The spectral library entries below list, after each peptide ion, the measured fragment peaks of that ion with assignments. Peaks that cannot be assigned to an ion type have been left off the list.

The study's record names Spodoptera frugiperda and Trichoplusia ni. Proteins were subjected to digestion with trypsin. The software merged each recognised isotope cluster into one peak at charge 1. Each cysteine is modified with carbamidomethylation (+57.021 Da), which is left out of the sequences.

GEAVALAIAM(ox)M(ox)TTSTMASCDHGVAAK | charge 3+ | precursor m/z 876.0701
110.072 160 imm. H
129.103 159 y1-H2O
143.118 158 internal AV-CO
147.113 174 y1
157.134 131 internal AL-CO
159.077 115 a2
171.113 130 internal AV
185.129 230 internal AL
187.072 631 b2
219.080 126 internal AM(ox)
242.150 138 internal AVA
256.166 268 internal ALA
258.109 999 b3
289.187 210 y3
329.183 166 a4
357.177 124 b4
428.211 112 b5
445.278 140 y5
582.336 266 y6
857.395 114 y8
944.427 231 y9
1015.460 232 y10
1247.553 105 y12
1334.586 135 y13
1435.623 104 y14
1837.782 138 y18-CH4SO
1901.784 106 y18
Confidence: very strong